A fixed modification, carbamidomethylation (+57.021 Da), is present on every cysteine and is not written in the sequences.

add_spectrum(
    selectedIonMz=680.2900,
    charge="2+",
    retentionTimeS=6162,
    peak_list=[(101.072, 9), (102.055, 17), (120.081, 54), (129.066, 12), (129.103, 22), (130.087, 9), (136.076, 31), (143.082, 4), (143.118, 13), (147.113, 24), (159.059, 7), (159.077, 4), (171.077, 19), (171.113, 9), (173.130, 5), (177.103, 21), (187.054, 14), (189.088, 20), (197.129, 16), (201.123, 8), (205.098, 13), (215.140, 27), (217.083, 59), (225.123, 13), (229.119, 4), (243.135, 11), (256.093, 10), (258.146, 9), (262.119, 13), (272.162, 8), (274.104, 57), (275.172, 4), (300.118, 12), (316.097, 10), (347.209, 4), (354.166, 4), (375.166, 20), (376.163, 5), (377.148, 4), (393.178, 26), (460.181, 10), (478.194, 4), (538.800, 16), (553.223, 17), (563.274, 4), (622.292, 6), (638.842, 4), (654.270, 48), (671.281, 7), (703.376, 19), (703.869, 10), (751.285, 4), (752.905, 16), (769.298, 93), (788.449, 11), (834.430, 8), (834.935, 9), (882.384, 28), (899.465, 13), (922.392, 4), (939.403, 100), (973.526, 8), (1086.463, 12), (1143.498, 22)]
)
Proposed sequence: TDGFGIDTCRSM
Probability correct: 0.99
Mods: only the fixed ones; Molecular formula: C54H86N16O21S2; Error: +4.4 ppm; Share of listed intensity explained: 58%; Cleavages seen: 7 of 11; From protein: Calpain small subunit 1 (CAPNS1, P04632); Taxon: Homo sapiens; Stretches of unproven order: T1-D2, C9-M12
Ions assigned:
| m/z | ion |
|---|---|
| 939.40 | y8 |
| 769.30 | y6 |
| 217.08 | b2 |
| 274.10 | b3 |
| 120.08 | F immonium |
| 654.27 | y5 |
| 882.38 | y7 |
| 1143.50 | y10 |
| 177.10 | internal-GF-CO |
| 189.09 | a2 |
| 553.22 | y4 |
| 262.12 | internal-GFG |
| 143.12 | internal-GI-CO |
| 205.10 | internal-GF |
| 1086.46 | y9 |
| 460.18 | b5-H2O |
| 256.09 | b3-H2O |
| 171.11 | internal-GI |
| 201.12 | internal-ID-CO |
| 671.28 | precursor-H2O²⁺ |
| 376.16 | y3-NH3 |
| 377.15 | internal-DGFG |
| 478.19 | b5 |
| 751.29 | y6-H2O |
| 229.12 | internal-ID |

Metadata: The origin of the sample is Homo sapiens. Sample conditions: material: colorectal tissue, microdissected cells (FFPE); clinical group: adenoma. Fragmentation = HCD.